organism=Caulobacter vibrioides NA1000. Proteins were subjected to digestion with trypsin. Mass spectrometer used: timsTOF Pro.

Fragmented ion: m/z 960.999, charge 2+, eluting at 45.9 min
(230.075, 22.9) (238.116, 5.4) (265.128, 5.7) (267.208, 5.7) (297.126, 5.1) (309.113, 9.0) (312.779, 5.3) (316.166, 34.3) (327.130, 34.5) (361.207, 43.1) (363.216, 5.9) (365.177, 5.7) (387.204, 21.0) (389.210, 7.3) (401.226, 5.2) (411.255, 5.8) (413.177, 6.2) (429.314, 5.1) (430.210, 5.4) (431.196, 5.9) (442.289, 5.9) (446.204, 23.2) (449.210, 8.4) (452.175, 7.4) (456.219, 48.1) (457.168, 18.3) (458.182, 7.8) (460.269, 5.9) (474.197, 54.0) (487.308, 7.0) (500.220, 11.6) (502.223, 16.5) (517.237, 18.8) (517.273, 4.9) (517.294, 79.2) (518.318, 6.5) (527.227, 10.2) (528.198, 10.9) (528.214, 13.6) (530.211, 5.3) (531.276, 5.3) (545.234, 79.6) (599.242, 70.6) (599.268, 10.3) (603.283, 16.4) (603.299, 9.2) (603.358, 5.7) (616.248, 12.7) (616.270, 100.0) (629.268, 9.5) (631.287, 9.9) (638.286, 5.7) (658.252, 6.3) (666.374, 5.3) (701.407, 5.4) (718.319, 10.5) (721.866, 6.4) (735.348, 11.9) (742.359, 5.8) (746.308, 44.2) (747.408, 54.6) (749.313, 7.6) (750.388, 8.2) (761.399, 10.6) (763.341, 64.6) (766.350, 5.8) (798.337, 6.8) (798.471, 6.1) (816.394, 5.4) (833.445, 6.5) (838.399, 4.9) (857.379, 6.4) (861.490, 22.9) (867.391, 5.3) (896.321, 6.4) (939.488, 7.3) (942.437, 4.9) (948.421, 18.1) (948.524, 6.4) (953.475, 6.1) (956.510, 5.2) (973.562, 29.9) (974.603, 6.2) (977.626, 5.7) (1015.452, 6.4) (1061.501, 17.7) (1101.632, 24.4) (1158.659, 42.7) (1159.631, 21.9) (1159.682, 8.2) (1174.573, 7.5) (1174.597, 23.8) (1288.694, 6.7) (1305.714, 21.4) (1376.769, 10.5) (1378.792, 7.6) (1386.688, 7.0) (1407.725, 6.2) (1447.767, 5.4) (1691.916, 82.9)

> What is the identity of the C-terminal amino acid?
Lysine, i.e. K.

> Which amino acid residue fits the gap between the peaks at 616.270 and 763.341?
The match is phenylalanine (F): gap 147.071, residue mass 147.068.

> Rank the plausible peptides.
DNPFAAFGQLLMVGVVDK - 99%

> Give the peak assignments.
b2: 230.075
PFA internal: 316.166
b3: 327.130
y3: 361.207
PFAA internal: 387.204
NPFA internal: 430.210
a4: 446.204
b4-NH3: 457.168
y4: 460.269
b4: 474.197
a5: 517.237
y5: 517.294
b5-H2O: 527.227
b5-NH3: 528.214
b5: 545.234
b6-NH3: 599.242
b6: 616.270
a7: 735.348
b7-NH3: 746.308
y7: 747.408
b7: 763.341
b9: 948.421
y9: 973.562
b10: 1061.501
y10: 1101.632
y11: 1158.659
b11: 1174.597
y12-NH3: 1288.694
y12: 1305.714
y13: 1376.769
b13-H2O: 1386.688
y16: 1691.916